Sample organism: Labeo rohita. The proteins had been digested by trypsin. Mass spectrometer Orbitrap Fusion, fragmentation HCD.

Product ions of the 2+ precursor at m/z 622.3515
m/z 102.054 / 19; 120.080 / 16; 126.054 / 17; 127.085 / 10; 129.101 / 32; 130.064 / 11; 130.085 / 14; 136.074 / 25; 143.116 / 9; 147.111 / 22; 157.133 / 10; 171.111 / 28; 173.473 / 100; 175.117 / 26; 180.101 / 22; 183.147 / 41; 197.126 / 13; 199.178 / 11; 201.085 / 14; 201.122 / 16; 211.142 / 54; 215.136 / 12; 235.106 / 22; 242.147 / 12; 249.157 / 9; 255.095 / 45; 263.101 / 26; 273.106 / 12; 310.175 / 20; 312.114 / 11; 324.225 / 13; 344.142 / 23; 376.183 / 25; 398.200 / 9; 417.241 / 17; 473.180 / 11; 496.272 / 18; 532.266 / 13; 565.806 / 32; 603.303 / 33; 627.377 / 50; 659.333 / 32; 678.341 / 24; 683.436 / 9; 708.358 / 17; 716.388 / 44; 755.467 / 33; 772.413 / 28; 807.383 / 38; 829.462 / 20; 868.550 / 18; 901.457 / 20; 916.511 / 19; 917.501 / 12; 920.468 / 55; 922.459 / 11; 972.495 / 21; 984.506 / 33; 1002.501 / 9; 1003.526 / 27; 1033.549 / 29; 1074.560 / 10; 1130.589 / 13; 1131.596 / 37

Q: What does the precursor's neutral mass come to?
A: With 1.00728 as the proton mass, (m/z − 1.00728) × 2 = 1242.688 Da.

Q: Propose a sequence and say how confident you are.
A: LPLIEAVEMTK
Assignment confidence: 0.99

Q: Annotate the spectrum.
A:
m/z 147.111: y1
m/z 678.341: y6
m/z 807.383: y7
m/z 920.468: y8
m/z 1033.549: y9
m/z 565.806: y10 2+
m/z 211.142: b2
m/z 324.225: b3
m/z 129.101: y1-H2O
m/z 130.085: y1-NH3
m/z 183.147: a2
m/z 102.054: imm E
Probably mixed in: IGASSLLADIER [z=2] - b2 171.111, y1 175.117, b3 242.147, y3 417.241, y4 532.266, y5 603.303, y6 716.388, y9 1003.526, y11 1131.596